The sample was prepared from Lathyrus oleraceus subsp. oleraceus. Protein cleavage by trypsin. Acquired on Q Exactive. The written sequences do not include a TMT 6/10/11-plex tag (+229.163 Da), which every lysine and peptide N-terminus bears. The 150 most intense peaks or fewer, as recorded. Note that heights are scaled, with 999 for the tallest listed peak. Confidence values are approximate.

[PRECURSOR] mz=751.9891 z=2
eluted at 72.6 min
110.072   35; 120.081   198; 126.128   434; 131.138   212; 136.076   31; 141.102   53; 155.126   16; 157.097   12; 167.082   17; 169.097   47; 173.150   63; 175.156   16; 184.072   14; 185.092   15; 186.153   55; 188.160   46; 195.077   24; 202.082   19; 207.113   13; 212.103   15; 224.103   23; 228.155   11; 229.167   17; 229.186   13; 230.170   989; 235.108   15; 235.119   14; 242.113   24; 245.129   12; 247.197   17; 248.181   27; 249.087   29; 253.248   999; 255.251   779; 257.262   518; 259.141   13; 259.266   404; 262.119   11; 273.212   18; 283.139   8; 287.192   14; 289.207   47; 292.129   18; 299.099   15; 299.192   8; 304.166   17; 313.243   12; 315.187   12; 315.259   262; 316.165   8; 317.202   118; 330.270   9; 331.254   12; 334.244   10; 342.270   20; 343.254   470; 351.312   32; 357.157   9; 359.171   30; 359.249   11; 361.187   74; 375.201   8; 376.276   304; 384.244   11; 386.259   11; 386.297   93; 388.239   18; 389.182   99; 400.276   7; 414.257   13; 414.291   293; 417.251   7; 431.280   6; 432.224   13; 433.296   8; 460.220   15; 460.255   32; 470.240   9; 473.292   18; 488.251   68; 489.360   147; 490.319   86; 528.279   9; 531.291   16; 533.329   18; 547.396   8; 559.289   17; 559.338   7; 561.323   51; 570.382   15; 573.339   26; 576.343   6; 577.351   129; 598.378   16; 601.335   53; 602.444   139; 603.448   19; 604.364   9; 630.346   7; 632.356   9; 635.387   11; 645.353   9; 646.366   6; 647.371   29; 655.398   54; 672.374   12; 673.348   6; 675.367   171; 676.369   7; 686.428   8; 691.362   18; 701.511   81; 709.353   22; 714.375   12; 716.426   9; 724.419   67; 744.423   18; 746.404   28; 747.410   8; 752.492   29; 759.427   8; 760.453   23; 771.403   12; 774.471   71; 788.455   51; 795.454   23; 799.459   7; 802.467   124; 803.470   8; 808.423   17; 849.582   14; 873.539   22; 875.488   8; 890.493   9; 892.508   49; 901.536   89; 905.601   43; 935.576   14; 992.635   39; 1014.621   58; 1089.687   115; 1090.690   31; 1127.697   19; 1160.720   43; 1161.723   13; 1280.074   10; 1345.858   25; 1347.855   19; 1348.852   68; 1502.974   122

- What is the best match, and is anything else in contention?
  1. LAPSGFVLLK (near certain)

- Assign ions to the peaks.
  * 376.276 = y1
* 489.360 = y2
* 602.444 = y3
* 701.511 = y4
* 905.601 = y6
* 992.635 = y7
* 1089.687 = y8
* 1160.720 = y9
* 343.254 = b1
* 414.291 = b2
* 598.378 = b4
* 655.398 = b5
* 802.467 = b6
* 901.536 = b7
* 1014.621 = b8
* 1127.697 = b9
* 359.249 = y1-NH3
* 315.259 = a1
* 386.297 = a2
* 570.382 = a4
* 774.471 = a6
* 873.539 = a7
* 1502.974 = parent
* 224.103 = internal-PSG-H2O
* 242.113 = internal-PSG
* 292.129 = internal-SGF
* 304.166 = internal-GFV
* 389.182 = internal-PSGF
* 417.251 = internal-GFVL
* 488.251 = internal-PSGFV
* 601.335 = internal-PSGFVL
* 120.081 = F immonium
* 230.170 = whole tag
* 126.128 = reporter ion
* 131.138 = reporter ion
* 603.448 = y3 13C
* 803.470 = b6 13C
* 1090.690 = y8 13C
* 1161.723 = y9 13C

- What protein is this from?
  26S proteasome non-ATPase regulatory subunit 1 homolog (KIW84_070205, A0A9D4ZTB4, Pisum sativum), residues 943 to 952.

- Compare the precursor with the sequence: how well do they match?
  The theoretical m/z is 751.9892, which gives an error of -0.1 ppm.